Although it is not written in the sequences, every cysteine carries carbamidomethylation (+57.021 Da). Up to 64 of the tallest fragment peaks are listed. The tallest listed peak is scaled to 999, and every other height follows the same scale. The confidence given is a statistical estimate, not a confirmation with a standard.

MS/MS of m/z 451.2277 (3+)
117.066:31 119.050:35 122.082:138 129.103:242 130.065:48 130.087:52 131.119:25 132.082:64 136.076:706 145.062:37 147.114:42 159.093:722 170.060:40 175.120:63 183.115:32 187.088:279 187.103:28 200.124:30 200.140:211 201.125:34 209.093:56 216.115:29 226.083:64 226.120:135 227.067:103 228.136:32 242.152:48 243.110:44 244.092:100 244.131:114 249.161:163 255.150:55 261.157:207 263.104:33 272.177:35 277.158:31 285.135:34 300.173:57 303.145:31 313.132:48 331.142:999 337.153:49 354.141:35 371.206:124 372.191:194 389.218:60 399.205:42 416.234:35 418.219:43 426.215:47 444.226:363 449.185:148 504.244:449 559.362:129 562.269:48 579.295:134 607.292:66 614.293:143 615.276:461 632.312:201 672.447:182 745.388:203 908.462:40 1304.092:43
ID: SGWLYLQDQNK
Posterior probability: 0.99
Precursor error: +3.3 ppm | Explained intensity: 71% | Measured neutral mass: 1350.661 Da
Peak labels: 117.07 a2, 129.10 y1-H2O, 130.09 y1-NH3, 136.08 Y immonium, 145.06 b2, 147.11 y1, 159.09 W immonium, 242.15 internal LQ, 243.11 internal QN, 244.09 internal QD, 244.13 y2-NH3, 249.16 internal LY-CO, 261.16 y2, 272.18 internal WL-CO, 277.16 internal LY, 300.17 internal WL, 303.15 a3, 313.13 b3-H2O, 331.14 b3, 371.21 y3-H2O, 372.19 y3-NH3, 389.22 y3, 416.23 a4, 426.22 b4-H2O, 444.23 b4, 504.24 y4, 579.30 a5, 607.29 b5, 614.29 y5-H2O, 615.28 y5-NH3, 745.39 y6, 908.46 y7

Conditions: Sample organism: Homo sapiens. Frag. method: HCD.